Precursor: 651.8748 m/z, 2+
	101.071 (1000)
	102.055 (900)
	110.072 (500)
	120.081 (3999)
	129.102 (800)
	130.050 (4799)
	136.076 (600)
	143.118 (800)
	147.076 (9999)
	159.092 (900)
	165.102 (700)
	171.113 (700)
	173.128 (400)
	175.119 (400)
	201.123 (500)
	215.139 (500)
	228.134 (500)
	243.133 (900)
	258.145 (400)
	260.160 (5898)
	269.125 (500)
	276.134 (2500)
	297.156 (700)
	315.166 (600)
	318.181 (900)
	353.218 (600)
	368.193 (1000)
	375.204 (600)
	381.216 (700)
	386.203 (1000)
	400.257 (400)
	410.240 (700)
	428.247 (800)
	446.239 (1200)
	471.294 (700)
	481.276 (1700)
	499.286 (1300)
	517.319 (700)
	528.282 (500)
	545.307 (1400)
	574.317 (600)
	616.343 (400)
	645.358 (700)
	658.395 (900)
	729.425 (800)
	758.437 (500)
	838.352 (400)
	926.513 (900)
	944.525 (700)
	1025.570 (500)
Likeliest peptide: GLFQVLAGGTVLQ
Est. probability: 99%
Mass error: +0.5 ppm
Explained intensity: 74%
Backbone bonds with an ion: 9 of 12
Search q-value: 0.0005
Protein: Complement C1q subcomponent subunit A (C1qa, P98086)
Position in protein: 196-208
Precursor neutral mass: 1301.735 Da
Order not shown by the fragments: G1-L2, G8-T10
Fragment ions:
mz,ion
147.076,y(1)
260.160,y(2)
574.317,y(6)
645.358,y(7)
758.437,y(8)
171.113,b(2)
318.181,b(3)
446.239,b(4)
545.307,b(5)
658.395,b(6)
729.425,b(7)
944.525,b(10)
130.050,y(1)-NH3
243.133,y(2)-NH3
499.286,y(5)-H2O
528.282,b(5)-NH3
926.513,b(10)-H2O
1025.570,b(11)-H2O
143.118,a(2)
173.128,internal TV-CO
201.123,internal TV
228.134,internal QV
258.145,internal GTV
276.134,internal FQ
315.166,internal GGTV
375.204,internal FQV
101.071,imm. Q
120.081,imm. F

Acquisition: The analysed material came from Mus musculus. Sample conditions: material: brain. Digestion was done with trypsin. Instrument: Q Exactive.